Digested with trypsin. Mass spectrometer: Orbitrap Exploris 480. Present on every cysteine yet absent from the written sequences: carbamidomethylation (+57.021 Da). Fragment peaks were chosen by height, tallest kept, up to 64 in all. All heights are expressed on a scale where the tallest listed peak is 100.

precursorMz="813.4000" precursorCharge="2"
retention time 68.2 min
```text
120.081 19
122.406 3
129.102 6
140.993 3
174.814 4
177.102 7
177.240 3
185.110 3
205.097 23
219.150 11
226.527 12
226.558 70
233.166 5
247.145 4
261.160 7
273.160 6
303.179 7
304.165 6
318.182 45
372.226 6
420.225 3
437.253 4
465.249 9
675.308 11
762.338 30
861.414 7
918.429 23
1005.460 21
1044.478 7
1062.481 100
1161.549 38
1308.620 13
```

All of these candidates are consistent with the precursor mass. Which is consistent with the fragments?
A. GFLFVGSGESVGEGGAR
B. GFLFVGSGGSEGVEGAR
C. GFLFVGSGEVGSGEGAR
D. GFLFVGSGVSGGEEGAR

D, peptide GFLFVGSGVSGGEEGAR. Matched b and y ions by option: 10 for A, 10 for B, 10 for C and 12 for D.

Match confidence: confident, 99%
Ion assignments: 1062.481 = y12+, 318.182 = b3+, 1161.549 = y13+, 762.338 = y8+, 918.429 = y10+, 205.097 = b2+, 1005.460 = y11+, 120.081 = Imm-F, 1308.620 = y14+, 219.150 = internal FV-CO, 675.308 = y7+, 465.249 = b4+, 261.160 = internal FL, 303.179 = y3+, 861.414 = y9+, 1044.478 = y12-H2O+, 177.102 = a2+, 304.165 = internal FVG, 233.166 = internal FL-CO, 247.145 = internal FV, 437.253 = a4+